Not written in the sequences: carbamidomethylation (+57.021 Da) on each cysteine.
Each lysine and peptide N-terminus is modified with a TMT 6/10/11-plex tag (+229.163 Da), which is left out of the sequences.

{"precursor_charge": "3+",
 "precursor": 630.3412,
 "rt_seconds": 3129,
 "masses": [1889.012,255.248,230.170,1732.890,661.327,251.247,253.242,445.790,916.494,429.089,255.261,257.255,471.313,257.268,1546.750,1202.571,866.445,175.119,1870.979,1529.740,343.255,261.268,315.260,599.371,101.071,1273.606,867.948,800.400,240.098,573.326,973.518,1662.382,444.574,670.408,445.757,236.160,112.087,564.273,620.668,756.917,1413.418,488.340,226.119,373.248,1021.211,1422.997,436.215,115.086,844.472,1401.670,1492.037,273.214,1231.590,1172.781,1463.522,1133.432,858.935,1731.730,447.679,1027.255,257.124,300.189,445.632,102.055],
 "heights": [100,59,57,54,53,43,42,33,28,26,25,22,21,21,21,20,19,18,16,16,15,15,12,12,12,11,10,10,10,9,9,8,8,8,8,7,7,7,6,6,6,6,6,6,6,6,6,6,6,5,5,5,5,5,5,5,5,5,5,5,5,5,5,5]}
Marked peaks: 175.119 y1 | 436.215 y4 | 564.273 y5 | 661.327 y6 | 916.494 y8 | 1546.750 y14 | 343.255 b1 | 471.313 b2 | 599.371 b3 | 670.408 b4 | 844.472 b6 | 973.518 b7 | 800.400 y7-NH3 | 1202.571 y11-NH3 | 1273.606 y12-NH3 | 1401.670 y13-NH3 | 1529.740 y14-NH3 | 315.260 a1 | 1889.012 precursor | 101.071 imm. Q | 102.055 imm. E | 112.087 imm. R-NH3 | 230.170 tag ion
ID: IQQASSEVRPQSSSR
Estimated confidence: very strong
Competing matches: none
Mods: only the fixed ones
Formula: C74[13C]4H134N25[15N]O28
Monoisotopic mass: 1887.9965 Da
Error: +2.8 ppm
Share of listed intensity explained: 45%
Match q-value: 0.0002
Source protein: RRM domain-containing protein (A0A3Q2CLM0)
Protein positions: 171-185
Precursor neutral mass: 1888.002 Da

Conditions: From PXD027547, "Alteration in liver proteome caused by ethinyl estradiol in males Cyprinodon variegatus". The sample was obtained from Cyprinodon variegatus. Conditions of this sample: run type: fraction series; material: liver; sex: male; TMT mix: 5 ethinyl estradiol 100 ng/L pools and 5 solvent control (DMSO) pools; time: 7 days exposure. The peptides come from proteins digested with trypsin. The mass spectrometer was LTQ Orbitrap Elite.